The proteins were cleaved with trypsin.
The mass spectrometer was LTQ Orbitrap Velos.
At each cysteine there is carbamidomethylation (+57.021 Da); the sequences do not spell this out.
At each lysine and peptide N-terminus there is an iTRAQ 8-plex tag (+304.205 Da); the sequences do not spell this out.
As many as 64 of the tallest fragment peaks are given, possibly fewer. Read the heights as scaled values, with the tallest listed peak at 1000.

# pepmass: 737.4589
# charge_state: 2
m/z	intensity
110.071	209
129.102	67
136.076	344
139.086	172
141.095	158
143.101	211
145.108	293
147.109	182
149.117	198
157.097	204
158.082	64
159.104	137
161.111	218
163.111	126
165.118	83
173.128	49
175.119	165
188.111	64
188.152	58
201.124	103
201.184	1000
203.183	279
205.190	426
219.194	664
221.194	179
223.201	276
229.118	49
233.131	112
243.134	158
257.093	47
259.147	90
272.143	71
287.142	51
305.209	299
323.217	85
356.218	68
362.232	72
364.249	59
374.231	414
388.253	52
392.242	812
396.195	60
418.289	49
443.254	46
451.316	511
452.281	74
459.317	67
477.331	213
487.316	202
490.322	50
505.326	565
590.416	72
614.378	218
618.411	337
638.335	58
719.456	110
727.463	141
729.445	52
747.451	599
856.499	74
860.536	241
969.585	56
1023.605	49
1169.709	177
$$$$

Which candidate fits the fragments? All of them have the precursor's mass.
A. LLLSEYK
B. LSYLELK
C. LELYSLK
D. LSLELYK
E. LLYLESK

D (LSLELYK). For the b and y ions, the match counts are 5 for A, 5 for B, 3 for C, 11 for D and 3 for E.

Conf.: 0.99
Fragment matches:
  451.316 y1
  614.378 y2
  727.463 y3
  856.499 y4
  969.585 y5
  418.289 b1
  505.326 b2
  618.411 b3
  747.451 b4
  860.536 b5
  1023.605 b6
  487.316 b2-H2O
  729.445 b4-H2O
  477.331 a2
  590.416 a3
  719.456 a4
  356.218 LEL internal
  136.076 imm. Y
  305.209 whole tag